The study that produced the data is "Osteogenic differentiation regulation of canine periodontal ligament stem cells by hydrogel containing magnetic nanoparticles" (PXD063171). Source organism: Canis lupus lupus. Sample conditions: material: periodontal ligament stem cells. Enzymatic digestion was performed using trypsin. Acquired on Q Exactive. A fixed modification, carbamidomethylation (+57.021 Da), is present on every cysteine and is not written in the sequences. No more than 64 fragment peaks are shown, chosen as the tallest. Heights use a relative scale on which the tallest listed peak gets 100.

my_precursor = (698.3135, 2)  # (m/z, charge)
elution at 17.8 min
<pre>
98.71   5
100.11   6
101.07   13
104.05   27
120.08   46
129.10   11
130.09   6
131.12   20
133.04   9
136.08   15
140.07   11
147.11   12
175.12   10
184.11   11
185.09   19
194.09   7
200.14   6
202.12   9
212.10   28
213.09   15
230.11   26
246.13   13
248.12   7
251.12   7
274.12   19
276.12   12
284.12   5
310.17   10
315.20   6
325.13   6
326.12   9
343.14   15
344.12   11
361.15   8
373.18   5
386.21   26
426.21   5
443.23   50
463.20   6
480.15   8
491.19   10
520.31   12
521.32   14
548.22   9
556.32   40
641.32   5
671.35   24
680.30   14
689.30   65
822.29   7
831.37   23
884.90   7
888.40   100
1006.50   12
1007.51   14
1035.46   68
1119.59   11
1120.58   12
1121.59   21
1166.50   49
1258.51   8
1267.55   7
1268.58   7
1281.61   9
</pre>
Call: QTMFGCDLGPGGR
Est. probability: 99%
Molecular formula: C57H90N18O19S2 | Intensity explained: 65% | Bonds covered: 10 of 12 | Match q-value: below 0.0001 | Protein match: DLA class I alpha chain (DLA88, A0A6S4QBX0) | Position in protein: 120-132 | Taxon: Canis lupus
Identified fragments:
a1 101.07
immonium M 104.05
immonium F 120.08
immonium C(cam) 133.04
y1 175.12
a2 202.12
b2-H2O 212.10
b2-NH3 213.09
b2 230.11
b3-H2O 343.14
b3-NH3 344.12
b3 361.15
y4 386.21
y5-NH3 426.21
y5 443.23
FGCD internal 480.15
b4-NH3 491.19
b5-NH3 548.22
y6 556.32
y7 671.35
prec-H2O++ 689.30
b7-H2O 822.29
y8 831.37
y9 888.40
y10 1035.46
y11 1166.50
y12 1267.55